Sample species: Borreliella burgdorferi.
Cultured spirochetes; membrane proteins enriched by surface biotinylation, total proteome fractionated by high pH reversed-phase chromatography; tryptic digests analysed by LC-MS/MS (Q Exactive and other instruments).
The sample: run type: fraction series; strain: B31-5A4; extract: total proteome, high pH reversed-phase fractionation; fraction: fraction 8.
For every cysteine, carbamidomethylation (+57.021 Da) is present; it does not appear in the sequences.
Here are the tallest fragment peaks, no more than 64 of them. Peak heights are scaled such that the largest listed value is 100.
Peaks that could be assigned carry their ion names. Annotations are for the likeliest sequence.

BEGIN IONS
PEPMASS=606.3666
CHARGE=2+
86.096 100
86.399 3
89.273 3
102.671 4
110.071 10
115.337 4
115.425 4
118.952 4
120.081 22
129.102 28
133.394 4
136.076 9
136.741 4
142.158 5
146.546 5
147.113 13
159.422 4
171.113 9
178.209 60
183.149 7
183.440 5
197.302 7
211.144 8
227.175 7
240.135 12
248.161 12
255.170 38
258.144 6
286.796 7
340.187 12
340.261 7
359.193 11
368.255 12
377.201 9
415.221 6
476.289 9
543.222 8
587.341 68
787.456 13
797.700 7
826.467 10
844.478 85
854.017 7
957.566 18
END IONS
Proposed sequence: none found